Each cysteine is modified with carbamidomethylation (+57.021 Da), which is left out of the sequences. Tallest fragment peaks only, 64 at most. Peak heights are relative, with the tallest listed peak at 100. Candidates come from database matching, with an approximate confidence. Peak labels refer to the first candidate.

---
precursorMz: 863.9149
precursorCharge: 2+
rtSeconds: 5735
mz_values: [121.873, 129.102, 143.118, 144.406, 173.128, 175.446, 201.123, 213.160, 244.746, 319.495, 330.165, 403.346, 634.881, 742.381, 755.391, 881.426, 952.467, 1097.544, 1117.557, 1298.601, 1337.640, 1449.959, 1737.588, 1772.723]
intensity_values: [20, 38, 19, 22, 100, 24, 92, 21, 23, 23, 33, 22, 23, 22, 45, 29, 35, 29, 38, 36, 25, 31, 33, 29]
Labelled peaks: 881.426 [y6] | 952.467 [y7 +A] | 1298.601 [y10 +NTM] | 201.123 [b2 +TV] | 330.165 [b3 +E] | 129.102 [y1-18] | 173.128 [a2]
Match: TVEVNTMAHFWTYK
Assignment confidence: strong
Mods: none
Monoisotopic mass: 1725.8185 Da
Share of listed intensity explained: 45%
Bond coverage: 5 of 13
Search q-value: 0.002
Order not shown by the fragments: T1-V2, N5-M7, H9-K14

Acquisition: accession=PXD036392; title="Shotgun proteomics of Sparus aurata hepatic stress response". The sample analysed here came from Sparus aurata. Proteolysis: trypsin. The instrument used was Q Exactive.